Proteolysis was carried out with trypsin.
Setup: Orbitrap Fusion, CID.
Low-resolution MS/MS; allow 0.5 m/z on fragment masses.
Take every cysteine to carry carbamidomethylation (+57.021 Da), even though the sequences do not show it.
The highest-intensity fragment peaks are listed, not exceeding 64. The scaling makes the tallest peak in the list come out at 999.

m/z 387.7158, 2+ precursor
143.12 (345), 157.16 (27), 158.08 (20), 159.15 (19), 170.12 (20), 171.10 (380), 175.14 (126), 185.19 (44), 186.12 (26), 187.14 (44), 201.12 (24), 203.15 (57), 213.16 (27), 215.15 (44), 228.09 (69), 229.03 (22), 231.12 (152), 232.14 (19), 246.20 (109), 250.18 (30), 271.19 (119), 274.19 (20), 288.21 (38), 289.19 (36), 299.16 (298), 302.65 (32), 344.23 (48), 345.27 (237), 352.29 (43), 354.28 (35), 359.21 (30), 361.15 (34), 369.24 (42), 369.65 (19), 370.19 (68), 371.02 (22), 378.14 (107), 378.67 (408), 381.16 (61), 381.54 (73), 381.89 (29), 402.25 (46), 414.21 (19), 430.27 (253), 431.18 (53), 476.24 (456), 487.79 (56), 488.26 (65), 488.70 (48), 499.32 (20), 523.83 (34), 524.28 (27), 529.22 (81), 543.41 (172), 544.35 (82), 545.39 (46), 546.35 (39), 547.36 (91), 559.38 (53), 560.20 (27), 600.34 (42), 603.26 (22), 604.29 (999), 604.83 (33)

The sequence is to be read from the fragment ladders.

Neutral precursor mass: 773.417 Da, from m/z 387.7158 at charge 2+.

y ions read from the C-terminal end; the starting point is water plus a proton (19.018):
y1 175.14: +156.12 = R
y2 246.20: +71.06 = A
y3 345.27: +99.07 = V
y4 476.24: +130.97 = M
y5 547.36: +71.12 = A
y6 604.29: +56.93 = G
Last y ion to MH+: 170.13 = possibly A + V, or G + L/I

b ladder, read from the N-terminal end, beginning with a proton (1.007):
b2 171.10: +170.09 = possibly A + V, or G + L/I
b? 299.16: +128.06 = possibly K/Q, or A + G
b? 430.27: +131.11 = M
b? 529.22: +98.95 = V
b? 600.34: +71.12 = A
From the last b ion up to MH+ less water: 156.07 = R

So far the sequence reads [gap 170.09]GAMVAR, with masses in place of the unread parts.

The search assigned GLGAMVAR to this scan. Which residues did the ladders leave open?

170.09: GL, 170.106 by calculation
Its calculated mass is 773.422 Da, and the precursor gives 773.417.

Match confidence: very high, 99%
What each peak is:
175.14  y1
246.20  y2
345.27  y3
476.24  y4
547.36  y5
604.29  y6
171.10  b2
299.16  b4
430.27  b5
529.22  b6
600.34  b7
143.12  a2
271.19  a4
378.67  prec-H2O 2+
431.18  b5 iso1